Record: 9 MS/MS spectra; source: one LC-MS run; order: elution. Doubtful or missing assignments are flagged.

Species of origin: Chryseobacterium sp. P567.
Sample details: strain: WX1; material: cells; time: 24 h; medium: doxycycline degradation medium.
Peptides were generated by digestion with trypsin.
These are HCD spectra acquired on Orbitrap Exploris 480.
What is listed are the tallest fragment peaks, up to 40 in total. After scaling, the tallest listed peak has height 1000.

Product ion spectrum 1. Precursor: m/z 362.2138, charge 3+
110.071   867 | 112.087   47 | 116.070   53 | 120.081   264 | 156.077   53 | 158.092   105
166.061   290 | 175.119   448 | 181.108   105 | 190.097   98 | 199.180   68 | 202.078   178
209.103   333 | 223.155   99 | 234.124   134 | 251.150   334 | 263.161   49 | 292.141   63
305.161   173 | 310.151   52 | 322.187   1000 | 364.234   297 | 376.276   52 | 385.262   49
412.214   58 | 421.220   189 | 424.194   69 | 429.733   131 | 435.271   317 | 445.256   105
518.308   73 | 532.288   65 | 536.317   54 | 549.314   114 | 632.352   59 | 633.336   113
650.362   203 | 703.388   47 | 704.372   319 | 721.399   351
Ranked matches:
  IIHATNIFR (confident)
Share of listed intensity explained: 85%
Bonds covered: 7 of 8
Order not shown by the fragments: none
Peak assignments:
mz,ion
175.119,y1 +R
322.187,y2 +F
549.314,y4 +NI
721.399,y6 +AT
429.733,y7^2 +H
364.234,b3 +IIH
435.271,b4 +A
536.317,b5 +T
650.362,b6 +N
158.092,y1-NH3
305.161,y2-NH3
532.288,y4-NH3
703.388,y6-H2O
704.372,y6-NH3
421.220,y7-NH3^2
518.308,b5-H2O
632.352,b6-H2O
633.336,b6-NH3
199.180,a2
181.108,HA-CO internal
209.103,HA internal
223.155,IH-CO internal
251.150,IH internal
292.141,HAT-H2O internal
310.151,HAT internal
424.194,HATN internal
110.071,Imm-H
112.087,Imm-R-NH3
120.081,Imm-F

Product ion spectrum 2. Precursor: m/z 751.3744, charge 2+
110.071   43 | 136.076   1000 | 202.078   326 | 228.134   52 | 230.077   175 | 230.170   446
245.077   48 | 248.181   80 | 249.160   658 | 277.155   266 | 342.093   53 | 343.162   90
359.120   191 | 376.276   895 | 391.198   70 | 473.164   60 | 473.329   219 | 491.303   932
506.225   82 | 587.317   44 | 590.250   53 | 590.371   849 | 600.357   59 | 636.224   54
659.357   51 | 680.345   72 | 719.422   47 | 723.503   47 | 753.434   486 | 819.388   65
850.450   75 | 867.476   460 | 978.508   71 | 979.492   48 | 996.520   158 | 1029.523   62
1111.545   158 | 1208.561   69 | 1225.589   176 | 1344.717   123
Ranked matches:
  YLNDENYVDK[TMT6plex] (confident)
Share of listed intensity explained: 84%
Bonds covered: 8 of 9
Order not shown by the fragments: Y1-L2
Peak assignments:
mz,ion
376.276,y1 +K[TMT6plex]
491.303,y2 +D
590.371,y3 +V
753.434,y4 +Y
867.476,y5 +N
996.520,y6 +E
1111.545,y7 +D
1225.589,y8 +N
277.155,b2 +YL
391.198,b3 +N
506.225,b4 +D
850.450,y5-NH3
978.508,y6-H2O
979.492,y6-NH3
1208.561,y8-NH3
249.160,a2
228.134,LN internal
230.077,ND internal
245.077,DE internal
343.162,LND internal
359.120,NDE internal
473.164,NDEN internal
136.076,Imm-Y
230.170,whole tag

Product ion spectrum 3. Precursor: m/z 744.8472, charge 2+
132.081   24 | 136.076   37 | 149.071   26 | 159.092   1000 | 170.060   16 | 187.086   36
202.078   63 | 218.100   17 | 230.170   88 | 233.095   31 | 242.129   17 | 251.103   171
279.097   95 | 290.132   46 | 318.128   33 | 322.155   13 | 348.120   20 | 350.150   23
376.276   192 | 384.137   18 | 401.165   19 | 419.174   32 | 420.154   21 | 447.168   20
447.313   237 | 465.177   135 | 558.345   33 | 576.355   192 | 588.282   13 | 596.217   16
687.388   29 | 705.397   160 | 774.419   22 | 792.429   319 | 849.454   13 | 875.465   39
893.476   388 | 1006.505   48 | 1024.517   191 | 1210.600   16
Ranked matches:
  DYWMTSEEAK[TMT6plex] (confident)
Share of listed intensity explained: 93%
Bonds covered: 8 of 9
Order not shown by the fragments: D1-Y2
Peak assignments:
mz,ion
376.276,y1 +K[TMT6plex]
447.313,y2 +A
576.355,y3 +E
705.397,y4 +E
792.429,y5 +S
893.476,y6 +T
1024.517,y7 +M
1210.600,y8 +W
279.097,b2 +DY
465.177,b3 +W
596.217,b4 +M
558.345,y3-H2O
687.388,y4-H2O
774.419,y5-H2O
875.465,y6-H2O
1006.505,y7-H2O
447.168,b3-H2O
251.103,a2
233.095,MT internal
290.132,WM-CO internal
318.128,WM internal
322.155,YW-CO internal
350.150,YW internal
401.165,WMT-H2O internal
419.174,WMT internal
136.076,Imm-Y
159.092,Imm-W
230.170,whole tag

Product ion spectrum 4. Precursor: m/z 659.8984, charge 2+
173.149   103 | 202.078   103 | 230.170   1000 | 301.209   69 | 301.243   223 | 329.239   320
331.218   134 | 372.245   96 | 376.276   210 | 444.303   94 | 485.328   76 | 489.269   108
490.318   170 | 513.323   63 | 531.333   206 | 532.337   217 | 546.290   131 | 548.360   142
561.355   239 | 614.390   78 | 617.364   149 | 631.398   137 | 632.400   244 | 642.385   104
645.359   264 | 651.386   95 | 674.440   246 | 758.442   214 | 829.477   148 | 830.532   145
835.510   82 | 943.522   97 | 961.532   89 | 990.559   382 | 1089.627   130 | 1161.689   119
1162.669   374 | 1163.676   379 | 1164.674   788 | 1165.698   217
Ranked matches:
  [TMT6plex]-VC[Carbamidomethyl]GVLANK[TMT6plex] (confident)
Share of listed intensity explained: 51%
Bonds covered: 7 of 7
Order not shown by the fragments: none
Peak assignments:
mz,ion
376.276,y1 +K[TMT6plex]
490.318,y2 +N
561.355,y3 +A
674.440,y4 +L
830.532,y6 +GV
990.559,y7 +C[Carbamidomethyl]
329.239,b1 +[TMT6plex]-V
489.269,b2 +C[Carbamidomethyl]
546.290,b3 +G
645.359,b4 +V
758.442,b5 +L
829.477,b6 +A
943.522,b7 +N
301.243,a1
617.364,a4
651.386,parent-NH3^2
230.170,whole tag

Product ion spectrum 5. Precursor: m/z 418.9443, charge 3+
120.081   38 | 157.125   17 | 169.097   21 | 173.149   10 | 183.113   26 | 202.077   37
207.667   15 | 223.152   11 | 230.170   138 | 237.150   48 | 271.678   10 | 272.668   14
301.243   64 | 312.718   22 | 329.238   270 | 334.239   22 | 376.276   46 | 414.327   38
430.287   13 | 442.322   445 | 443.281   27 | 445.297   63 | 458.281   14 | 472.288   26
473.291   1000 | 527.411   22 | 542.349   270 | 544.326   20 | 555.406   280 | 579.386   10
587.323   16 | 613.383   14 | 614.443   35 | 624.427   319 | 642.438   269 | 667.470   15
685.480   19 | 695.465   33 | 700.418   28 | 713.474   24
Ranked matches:
  [TMT6plex]-VILSAPS[Dehydrated]K[TMT6plex] (probable)
Share of listed intensity explained: 63%
Bonds covered: 7 of 7
Order not shown by the fragments: none
Peak assignments:
mz,ion
376.276,y1 +K[TMT6plex]
445.297,y2 +S[Dehydrated]
223.152,y2^2
542.349,y3 +P
271.678,y3^2
613.383,y4 +A
700.418,y5 +S
329.238,b1 +[TMT6plex]-V
442.322,b2 +I
555.406,b3 +L
642.438,b4 +S
713.474,b5 +A
624.427,b4-H2O
695.465,b5-H2O
301.243,a1
414.327,a2
527.411,a3
614.443,a4
685.480,a5
169.097,AP internal
230.170,whole tag

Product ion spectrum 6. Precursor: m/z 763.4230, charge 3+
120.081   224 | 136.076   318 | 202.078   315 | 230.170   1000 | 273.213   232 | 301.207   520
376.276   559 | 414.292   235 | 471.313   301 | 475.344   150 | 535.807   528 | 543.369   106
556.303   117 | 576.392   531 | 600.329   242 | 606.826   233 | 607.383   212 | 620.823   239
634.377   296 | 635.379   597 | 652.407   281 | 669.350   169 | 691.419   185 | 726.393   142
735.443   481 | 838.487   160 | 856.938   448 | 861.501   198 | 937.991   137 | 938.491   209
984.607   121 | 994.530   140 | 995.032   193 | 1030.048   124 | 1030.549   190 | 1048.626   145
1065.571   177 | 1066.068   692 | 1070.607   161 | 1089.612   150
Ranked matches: unknown

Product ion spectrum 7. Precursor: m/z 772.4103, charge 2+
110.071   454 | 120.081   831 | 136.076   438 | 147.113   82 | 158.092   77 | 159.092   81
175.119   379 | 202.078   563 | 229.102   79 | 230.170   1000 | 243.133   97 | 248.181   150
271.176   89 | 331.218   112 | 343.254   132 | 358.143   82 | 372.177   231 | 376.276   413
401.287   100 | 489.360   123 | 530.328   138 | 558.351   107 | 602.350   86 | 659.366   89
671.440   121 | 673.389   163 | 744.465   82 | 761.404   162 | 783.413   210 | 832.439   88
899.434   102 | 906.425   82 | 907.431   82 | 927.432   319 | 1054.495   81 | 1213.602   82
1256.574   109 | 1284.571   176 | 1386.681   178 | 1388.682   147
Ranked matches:
  [TMT6plex]-TALMDAFNYIR (likely)
Peak assignments:
mz,ion
175.119,y1 +R
783.413,y6
1213.602,y10
331.218,b1 +[TMT6plex]-T
761.404,b5
832.439,b6 +A
158.092,y1-NH3
271.176,y2-NH3
120.081,Imm-F
136.076,Imm-Y
230.170,whole tag

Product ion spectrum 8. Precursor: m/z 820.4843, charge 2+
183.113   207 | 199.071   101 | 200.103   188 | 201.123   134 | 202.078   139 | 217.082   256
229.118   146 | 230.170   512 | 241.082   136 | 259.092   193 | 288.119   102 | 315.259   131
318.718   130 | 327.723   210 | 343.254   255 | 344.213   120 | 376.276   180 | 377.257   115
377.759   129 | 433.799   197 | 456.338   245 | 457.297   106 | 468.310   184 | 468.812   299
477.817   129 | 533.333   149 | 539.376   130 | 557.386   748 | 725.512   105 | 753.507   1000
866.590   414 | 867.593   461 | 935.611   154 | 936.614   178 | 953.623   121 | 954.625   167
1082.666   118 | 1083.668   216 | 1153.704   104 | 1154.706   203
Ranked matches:
  [TMT6plex]-NILANFTNFK[TMT6plex] (unlikely)
Peak assignments:
mz,ion
376.276,y1 +K[TMT6plex]
344.213,b1 +[TMT6plex]-N
457.297,b2 +I
230.170,whole tag

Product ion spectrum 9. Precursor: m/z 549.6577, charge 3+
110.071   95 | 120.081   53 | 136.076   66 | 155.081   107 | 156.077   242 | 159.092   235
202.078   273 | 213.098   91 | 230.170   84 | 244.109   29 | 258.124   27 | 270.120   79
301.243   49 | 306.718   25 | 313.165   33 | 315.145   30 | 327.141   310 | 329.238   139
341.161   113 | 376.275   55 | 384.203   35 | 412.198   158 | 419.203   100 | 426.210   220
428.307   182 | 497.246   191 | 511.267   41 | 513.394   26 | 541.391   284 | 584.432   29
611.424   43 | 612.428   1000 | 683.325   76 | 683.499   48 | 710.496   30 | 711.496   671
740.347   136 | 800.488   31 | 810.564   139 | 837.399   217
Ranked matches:
  [TMT6plex]-VVIAVVPGWAVGGGH (confident)
Share of listed intensity explained: 89%
Bonds covered: 14 of 14
Order not shown by the fragments: none
Peak assignments:
mz,ion
156.077,y1 +H
213.098,y2 +G
270.120,y3 +G
327.141,y4 +G
426.210,y5 +V
497.246,y6 +A
683.325,y7 +W
740.347,y8 +G
837.399,y9 +P
419.203,y9^2
329.238,b1 +[TMT6plex]-V
428.307,b2 +V
541.391,b3 +I
612.428,b4 +A
711.496,b5 +V
810.564,b6 +V
301.243,a1
513.394,a3
584.432,a4
683.499,a5
155.081,PG internal
244.109,GW internal
258.124,WA internal
315.145,GWA internal
341.161,PGW internal
412.198,PGWA internal
511.267,PGWAV internal
110.071,Imm-H
159.092,Imm-W
230.170,whole tag